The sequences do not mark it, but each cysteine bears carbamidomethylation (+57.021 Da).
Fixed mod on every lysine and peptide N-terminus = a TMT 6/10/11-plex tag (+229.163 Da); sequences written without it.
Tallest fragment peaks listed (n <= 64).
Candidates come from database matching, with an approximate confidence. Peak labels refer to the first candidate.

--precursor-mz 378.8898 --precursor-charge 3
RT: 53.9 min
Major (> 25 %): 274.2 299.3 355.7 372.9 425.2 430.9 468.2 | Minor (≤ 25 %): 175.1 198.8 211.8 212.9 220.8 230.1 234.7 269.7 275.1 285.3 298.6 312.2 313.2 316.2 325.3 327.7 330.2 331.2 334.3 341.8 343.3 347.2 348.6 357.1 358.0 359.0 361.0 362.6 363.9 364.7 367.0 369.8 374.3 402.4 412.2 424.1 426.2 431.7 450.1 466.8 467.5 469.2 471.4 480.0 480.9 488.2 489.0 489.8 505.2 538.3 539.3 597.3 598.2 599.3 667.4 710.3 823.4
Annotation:
m/z 175.1: y1
m/z 234.7: b2^2
m/z 269.7: y4^2
m/z 299.3: b3^2
m/z 312.2: y2
m/z 325.3: y5-H2O^2
m/z 331.2: b1
m/z 334.3: y5^2
m/z 355.7: b4^2
m/z 372.9: p-H2O^3
m/z 412.2: b5^2
m/z 425.2: y3
m/z 426.2: y3+i
m/z 468.2: b2
m/z 469.2: b2+i
m/z 480.9: b6^2
m/z 538.3: y4
m/z 539.3: y4+i
m/z 597.3: b3
m/z 598.2: b3+i
m/z 667.4: y5
m/z 823.4: b5
Putative IDs: {"THELLHR": "99%"}
Monoisotopic mass: 1133.6508 Da
Mass error: -2.9 ppm
Backbone bonds with an ion: 6 of 6
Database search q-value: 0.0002
Source protein: AP-3 complex subunit beta (Ap3b1, A0ABK0LIE5)
Species: Rattus norvegicus

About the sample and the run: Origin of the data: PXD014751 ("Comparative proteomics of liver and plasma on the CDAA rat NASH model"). The sample comes from Rattus norvegicus. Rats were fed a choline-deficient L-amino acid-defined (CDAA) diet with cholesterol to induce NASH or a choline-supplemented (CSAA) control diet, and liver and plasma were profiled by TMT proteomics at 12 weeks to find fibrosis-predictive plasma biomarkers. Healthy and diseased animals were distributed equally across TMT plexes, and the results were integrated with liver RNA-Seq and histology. Sample details: strain: Han Wistar (RjHan:WI); time: 12 weeks on diet; diet: CDAA and CSAA animals mixed in one TMT plex. Peptides were produced with trypsin as the protease. Instrument used: Orbitrap Fusion Lumos. Fragmentation used: CID. Low-resolution MS/MS; allow 0.5 m/z on fragment masses.